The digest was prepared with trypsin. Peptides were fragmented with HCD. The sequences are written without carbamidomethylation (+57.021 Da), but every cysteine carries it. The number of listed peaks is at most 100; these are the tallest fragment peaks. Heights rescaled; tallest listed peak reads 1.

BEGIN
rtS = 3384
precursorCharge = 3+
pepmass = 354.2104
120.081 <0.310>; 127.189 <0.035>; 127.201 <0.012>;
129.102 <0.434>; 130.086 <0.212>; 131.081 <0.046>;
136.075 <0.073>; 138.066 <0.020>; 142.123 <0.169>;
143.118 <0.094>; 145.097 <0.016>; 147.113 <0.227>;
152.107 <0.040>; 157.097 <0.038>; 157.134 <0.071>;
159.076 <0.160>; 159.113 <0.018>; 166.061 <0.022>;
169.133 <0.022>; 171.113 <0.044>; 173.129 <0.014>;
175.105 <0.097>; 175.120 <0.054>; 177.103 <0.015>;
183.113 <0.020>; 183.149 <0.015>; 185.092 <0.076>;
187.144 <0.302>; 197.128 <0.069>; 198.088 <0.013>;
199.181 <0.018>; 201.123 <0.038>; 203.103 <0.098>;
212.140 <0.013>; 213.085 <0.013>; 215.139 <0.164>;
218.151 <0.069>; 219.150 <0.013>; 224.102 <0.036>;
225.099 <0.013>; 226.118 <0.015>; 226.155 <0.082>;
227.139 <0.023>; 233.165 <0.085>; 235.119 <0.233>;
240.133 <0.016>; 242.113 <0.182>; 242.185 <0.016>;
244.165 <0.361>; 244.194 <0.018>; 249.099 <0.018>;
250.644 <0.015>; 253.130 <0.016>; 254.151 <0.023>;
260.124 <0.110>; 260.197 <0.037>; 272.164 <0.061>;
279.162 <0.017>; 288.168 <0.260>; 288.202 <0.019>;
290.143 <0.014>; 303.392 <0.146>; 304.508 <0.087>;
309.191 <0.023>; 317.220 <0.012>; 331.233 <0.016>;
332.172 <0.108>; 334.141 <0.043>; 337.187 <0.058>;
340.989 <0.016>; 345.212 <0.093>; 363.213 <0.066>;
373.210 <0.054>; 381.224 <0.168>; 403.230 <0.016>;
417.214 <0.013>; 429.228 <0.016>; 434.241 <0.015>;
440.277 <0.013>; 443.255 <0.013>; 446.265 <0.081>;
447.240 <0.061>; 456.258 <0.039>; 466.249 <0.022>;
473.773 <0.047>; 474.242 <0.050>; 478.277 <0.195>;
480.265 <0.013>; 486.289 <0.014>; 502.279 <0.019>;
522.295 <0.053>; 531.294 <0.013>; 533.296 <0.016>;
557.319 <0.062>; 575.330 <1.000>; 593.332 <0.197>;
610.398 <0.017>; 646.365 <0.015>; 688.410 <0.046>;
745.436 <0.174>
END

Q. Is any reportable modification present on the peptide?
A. Modifications to report: none.

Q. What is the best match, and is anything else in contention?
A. ITTGLPPHPK [99%]

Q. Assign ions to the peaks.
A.
- y1+, 147.11
- y2+, 244.17
- y3+, 381.22
- y4+, 478.28
- y5+, 575.33
- y5++, 288.17
- y6+, 688.41
- y7+, 745.44
- b2+, 215.14
- b4+, 373.21
- b5+, 486.29
- y1-H2O+, 129.10
- y1-NH3+, 130.09
- y2-H2O+, 226.16
- y2-NH3+, 227.14
- y3-H2O+, 363.21
- b2-H2O+, 197.13
- a2+, 187.14
- a4+, 345.21
- int. TG-CO, 131.08
- int. GL-CO, 143.12
- int. TG, 159.08
- int. GL, 171.11
- int. TT-H2O, 185.09
- int. TT, 203.10
- int. PH, 235.12
- int. TTG-H2O, 242.11
- int. TTG, 260.12
- int. PPH, 332.17

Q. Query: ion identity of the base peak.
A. What appears at m/z 575.330 is y5+, namely the last 5 residues (PPHPK), charge 1+.

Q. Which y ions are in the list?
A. y1, y2, y3, y4, y5, y6 and y7.